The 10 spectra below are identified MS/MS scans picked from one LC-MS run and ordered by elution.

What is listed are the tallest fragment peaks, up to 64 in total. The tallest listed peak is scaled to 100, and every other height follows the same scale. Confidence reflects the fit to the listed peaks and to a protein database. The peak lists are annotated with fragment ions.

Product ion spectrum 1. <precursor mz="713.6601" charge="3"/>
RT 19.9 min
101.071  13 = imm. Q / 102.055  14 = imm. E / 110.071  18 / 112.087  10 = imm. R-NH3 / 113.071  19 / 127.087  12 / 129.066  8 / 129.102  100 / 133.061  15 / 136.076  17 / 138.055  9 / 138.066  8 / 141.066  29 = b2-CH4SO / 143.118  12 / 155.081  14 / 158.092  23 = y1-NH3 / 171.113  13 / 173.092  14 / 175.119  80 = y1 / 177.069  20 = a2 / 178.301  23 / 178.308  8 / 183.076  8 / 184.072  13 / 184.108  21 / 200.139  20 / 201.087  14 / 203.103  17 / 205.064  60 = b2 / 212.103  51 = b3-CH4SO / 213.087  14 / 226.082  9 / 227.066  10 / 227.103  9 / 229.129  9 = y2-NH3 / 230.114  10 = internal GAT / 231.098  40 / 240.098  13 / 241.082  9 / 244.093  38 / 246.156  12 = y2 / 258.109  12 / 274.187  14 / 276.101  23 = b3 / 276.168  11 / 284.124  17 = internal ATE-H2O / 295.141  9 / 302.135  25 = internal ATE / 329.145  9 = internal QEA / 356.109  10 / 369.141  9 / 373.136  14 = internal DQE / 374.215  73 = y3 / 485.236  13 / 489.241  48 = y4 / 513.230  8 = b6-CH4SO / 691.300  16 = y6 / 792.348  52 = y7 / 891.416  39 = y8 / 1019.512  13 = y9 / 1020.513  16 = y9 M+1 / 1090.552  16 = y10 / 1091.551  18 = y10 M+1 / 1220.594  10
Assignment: M[+15.9949]GATEAVDQEAKVTSDDQAR via the M+1 peak [0.98]

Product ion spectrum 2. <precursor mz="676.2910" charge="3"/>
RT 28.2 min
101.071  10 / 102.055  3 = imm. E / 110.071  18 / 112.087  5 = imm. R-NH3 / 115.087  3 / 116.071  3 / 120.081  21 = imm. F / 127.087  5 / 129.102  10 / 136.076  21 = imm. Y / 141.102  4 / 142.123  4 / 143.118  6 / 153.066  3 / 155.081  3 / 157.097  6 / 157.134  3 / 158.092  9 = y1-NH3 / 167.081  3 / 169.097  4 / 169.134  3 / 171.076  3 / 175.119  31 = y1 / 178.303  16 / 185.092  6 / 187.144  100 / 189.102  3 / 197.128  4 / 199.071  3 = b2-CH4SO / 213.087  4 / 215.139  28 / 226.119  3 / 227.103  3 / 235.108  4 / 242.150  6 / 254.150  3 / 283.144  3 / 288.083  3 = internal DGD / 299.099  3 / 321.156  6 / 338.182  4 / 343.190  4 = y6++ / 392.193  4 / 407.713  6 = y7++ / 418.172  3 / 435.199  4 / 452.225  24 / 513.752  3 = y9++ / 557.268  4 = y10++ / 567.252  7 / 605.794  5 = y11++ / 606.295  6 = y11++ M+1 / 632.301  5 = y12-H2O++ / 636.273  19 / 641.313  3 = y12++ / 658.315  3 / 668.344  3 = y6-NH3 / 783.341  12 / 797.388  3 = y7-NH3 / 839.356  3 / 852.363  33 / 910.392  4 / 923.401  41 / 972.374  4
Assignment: M[+15.9949]DGDFYAPSPDEAPRGER via the M+1 peak [0.90]

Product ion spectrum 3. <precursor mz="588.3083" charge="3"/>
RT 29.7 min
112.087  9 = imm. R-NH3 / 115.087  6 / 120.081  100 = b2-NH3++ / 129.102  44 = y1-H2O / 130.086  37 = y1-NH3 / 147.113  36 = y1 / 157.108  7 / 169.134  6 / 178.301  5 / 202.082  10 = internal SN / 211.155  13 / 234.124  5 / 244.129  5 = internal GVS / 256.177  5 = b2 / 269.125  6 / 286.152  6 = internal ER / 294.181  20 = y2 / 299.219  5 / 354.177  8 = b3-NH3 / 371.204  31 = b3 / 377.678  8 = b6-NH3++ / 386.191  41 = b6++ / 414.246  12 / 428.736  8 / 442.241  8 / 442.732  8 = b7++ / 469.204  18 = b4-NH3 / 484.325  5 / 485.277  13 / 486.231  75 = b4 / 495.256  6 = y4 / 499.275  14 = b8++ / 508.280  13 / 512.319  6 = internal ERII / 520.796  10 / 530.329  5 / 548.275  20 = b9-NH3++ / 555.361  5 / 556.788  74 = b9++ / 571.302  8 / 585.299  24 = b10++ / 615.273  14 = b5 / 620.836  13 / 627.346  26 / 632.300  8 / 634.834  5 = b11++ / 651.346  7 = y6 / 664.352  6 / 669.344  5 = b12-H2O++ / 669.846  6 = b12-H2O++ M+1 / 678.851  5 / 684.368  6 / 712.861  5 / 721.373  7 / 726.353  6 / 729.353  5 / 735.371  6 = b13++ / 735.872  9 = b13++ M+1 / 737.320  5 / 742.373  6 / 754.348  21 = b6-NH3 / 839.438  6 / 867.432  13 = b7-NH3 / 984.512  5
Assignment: RVDDERIIN[+0.9840]GVSNFK [0.99]

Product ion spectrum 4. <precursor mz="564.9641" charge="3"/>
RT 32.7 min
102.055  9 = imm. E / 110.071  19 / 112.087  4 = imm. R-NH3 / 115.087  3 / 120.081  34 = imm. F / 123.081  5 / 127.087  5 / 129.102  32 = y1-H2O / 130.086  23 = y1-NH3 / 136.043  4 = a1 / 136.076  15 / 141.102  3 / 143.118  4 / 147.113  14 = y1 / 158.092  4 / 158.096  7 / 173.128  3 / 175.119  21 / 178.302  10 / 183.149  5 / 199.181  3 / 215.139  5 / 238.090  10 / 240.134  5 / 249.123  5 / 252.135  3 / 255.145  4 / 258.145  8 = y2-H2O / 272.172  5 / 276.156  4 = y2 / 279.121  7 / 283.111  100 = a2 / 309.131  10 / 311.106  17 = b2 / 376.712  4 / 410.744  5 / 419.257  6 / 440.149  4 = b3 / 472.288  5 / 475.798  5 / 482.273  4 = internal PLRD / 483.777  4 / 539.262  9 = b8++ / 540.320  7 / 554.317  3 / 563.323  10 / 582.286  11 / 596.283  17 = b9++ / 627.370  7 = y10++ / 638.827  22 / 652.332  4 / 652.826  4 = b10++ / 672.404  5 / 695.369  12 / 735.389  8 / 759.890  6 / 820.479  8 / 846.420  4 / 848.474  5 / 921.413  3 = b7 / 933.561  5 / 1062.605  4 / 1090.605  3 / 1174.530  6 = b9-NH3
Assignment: M[+31.9898]FEPLRDRNLLEK [0.85] or anything else [0.15]

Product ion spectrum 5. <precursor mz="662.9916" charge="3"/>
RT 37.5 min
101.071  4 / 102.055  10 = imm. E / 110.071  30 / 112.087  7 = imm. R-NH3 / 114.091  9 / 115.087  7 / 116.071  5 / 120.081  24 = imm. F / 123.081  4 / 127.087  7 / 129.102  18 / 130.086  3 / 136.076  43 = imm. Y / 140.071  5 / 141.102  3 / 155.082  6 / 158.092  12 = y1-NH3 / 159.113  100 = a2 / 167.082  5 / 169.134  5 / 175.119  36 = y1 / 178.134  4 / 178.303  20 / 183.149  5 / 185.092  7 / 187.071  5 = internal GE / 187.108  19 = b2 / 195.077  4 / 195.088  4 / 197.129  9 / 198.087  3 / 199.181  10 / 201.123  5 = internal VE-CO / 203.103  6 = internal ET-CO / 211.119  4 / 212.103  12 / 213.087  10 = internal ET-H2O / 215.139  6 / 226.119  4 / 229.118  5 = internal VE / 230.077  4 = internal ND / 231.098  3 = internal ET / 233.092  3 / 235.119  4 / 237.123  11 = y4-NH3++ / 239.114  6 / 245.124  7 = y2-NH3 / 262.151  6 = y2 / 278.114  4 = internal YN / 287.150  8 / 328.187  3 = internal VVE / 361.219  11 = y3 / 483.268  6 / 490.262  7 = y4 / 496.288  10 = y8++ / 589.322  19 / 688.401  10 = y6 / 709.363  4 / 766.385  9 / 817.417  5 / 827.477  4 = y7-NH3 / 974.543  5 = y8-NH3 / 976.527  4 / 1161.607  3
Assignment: SVETYNDGEFRVVEVSR via the M+1 peak [0.99]

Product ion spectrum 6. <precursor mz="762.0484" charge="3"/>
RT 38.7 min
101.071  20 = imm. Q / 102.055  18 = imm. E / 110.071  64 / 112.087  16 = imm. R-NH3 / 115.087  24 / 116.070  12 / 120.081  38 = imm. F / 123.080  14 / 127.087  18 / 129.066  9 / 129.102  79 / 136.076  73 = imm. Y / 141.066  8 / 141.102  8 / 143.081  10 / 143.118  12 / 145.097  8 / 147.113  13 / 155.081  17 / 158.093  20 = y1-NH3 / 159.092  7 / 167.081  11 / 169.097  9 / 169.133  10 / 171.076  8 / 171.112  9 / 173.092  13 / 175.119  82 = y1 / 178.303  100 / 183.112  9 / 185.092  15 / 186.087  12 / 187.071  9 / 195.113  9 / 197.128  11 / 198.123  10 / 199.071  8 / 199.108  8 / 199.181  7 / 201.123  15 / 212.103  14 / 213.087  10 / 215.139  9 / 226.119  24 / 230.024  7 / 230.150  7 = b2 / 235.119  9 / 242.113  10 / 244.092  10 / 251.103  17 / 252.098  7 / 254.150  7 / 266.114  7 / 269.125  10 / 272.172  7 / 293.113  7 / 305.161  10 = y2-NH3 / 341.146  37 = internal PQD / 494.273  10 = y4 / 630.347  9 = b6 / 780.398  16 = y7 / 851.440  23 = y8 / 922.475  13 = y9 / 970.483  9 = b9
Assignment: TKITDAPQDYEVAAGQTATFR via the M+1 peak [0.90]

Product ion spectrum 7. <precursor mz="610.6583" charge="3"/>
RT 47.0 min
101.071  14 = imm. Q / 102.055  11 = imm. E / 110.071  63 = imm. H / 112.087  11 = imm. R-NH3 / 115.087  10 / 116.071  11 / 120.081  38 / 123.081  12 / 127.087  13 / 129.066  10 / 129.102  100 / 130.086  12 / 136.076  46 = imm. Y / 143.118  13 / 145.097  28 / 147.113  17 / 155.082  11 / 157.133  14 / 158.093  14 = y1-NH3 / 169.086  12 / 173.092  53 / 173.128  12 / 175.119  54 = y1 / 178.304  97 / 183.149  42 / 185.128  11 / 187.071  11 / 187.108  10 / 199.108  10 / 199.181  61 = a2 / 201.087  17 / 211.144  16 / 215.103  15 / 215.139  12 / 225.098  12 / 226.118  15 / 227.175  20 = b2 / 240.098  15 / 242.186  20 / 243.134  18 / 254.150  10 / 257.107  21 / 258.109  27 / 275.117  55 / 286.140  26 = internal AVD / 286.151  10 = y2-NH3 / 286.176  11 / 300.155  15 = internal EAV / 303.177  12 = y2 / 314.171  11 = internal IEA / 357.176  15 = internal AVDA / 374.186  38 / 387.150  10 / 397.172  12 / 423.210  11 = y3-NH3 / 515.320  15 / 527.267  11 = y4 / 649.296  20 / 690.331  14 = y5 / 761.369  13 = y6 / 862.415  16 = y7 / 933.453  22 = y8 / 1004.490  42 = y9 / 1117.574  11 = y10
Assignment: IIEAVDAIAATAYSHQR via the M+1 peak [0.99]

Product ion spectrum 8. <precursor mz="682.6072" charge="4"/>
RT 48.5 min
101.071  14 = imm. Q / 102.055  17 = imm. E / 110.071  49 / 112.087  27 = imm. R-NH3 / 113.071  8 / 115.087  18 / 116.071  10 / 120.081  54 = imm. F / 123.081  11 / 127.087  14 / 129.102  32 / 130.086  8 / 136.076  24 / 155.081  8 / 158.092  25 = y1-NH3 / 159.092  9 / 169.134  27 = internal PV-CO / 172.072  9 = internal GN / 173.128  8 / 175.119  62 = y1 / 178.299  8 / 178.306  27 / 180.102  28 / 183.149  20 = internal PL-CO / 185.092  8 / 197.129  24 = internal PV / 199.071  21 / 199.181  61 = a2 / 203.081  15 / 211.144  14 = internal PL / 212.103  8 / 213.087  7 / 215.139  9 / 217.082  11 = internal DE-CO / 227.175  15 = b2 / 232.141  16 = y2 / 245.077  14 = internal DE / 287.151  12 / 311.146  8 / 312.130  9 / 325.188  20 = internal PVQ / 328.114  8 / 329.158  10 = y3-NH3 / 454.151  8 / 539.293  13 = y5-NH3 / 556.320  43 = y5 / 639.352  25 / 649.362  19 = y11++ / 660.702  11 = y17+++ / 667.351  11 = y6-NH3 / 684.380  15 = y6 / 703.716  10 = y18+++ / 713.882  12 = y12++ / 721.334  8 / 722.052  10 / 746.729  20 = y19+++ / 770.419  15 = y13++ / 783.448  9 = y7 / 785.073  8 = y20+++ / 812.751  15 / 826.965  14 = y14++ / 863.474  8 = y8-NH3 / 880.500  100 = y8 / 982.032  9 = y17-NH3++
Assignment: ILM[+15.9949]DEEGNRLIENFRPVQPLNGR via the M+1 peak [0.99]

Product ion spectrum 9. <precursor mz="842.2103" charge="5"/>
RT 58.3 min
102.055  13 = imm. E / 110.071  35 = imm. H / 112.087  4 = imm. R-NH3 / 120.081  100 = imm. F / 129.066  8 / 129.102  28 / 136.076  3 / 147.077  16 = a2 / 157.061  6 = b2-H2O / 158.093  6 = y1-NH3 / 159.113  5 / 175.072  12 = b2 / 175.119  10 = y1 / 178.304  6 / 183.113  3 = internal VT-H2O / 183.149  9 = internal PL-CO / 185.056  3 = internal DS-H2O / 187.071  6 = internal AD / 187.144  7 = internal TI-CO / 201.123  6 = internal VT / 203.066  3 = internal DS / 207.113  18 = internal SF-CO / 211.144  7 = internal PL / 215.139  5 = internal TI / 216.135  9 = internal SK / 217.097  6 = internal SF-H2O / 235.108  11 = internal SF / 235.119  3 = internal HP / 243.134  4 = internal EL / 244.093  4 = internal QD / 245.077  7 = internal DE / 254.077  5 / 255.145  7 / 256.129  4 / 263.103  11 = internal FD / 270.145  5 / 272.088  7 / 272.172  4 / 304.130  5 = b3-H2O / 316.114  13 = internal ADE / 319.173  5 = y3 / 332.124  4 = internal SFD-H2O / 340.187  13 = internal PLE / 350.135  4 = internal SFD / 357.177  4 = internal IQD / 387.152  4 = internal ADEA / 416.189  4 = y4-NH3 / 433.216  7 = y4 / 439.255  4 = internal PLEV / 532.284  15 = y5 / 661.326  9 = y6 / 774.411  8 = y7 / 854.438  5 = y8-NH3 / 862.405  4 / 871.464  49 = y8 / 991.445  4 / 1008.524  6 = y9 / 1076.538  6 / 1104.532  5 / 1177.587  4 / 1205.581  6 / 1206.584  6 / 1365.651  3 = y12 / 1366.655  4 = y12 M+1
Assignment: SSFDSSVTIQDRVSFEELISKADEAVENNHPLEVNSGR via the M+1 peak [0.85] or anything else [0.15]

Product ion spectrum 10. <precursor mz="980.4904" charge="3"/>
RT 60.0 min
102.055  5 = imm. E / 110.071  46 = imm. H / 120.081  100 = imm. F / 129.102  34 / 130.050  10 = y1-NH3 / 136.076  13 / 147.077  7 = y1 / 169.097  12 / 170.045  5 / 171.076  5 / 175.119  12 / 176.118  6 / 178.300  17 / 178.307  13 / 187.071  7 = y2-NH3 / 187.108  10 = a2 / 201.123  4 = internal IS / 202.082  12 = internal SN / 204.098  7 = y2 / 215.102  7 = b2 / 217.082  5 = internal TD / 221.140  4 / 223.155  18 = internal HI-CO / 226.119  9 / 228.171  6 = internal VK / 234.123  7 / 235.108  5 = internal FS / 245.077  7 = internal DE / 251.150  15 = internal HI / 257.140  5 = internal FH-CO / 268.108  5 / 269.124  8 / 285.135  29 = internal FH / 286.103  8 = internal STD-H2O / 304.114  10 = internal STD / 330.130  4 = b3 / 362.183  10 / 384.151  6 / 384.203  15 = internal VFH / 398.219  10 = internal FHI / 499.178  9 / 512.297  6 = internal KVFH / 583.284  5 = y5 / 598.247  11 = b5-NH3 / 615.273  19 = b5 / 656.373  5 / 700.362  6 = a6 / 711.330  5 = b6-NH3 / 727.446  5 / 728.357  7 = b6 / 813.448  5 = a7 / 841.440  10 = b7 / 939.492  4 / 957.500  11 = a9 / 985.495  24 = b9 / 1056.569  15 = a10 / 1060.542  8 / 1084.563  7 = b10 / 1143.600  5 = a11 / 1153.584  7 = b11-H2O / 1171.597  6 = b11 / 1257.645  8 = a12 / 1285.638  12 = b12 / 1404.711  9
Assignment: VDDERIISGVSNFFSTDVKVFHIEGQ via the M+1 peak [0.98]

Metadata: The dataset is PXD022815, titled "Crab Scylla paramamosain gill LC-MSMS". The sample comes from Scylla paramamosain. The protein sample was treated with trypsin for digestion. Measured on Orbitrap Fusion Lumos (HCD).